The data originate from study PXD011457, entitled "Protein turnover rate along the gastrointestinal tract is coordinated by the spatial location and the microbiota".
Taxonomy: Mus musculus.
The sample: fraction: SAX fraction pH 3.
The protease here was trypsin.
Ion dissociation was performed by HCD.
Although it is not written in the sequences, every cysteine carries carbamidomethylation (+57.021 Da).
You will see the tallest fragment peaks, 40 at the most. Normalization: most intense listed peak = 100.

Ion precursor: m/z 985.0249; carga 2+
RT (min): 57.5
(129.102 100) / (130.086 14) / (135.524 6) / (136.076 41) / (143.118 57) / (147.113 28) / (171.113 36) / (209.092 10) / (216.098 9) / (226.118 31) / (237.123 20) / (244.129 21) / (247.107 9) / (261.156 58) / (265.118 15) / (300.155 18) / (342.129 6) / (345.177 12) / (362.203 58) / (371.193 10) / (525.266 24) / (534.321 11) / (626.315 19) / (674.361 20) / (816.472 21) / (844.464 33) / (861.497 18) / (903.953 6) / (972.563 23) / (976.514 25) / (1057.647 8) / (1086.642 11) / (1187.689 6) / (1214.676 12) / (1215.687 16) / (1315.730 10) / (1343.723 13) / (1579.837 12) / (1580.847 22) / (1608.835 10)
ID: GLEAFRGLKLEETYTNK, 99%
Molecular formula: C88H141N23O28 | Mass error: +1.8 ppm | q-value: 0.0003 | Protein's organism: Mus musculus | Observed mass: 1968.035 Da | Order taken from the database: G1-L2, F5-R6, G7-L8, L10-E12
Peaks accounted for:
147.113,y1
261.156,y2
362.203,y3
525.266,y4
626.315,y5
171.113,b2
300.155,b3
371.193,b4
674.361,b6
844.464,b8
972.563,b9
1343.723,b12
129.102,y1-H2O
130.086,y1-NH3
244.129,y2-NH3
345.177,y3-NH3
1580.847,y13-H2O
534.321,b10-H2O²⁺
143.118,a2
816.472,a8
1315.730,a12
976.514,precursor-NH3²⁺
216.098,int(TN)
237.123,int(TY-CO)
247.107,int(TY-H2O)
265.118,int(TY)
136.076,immonium Y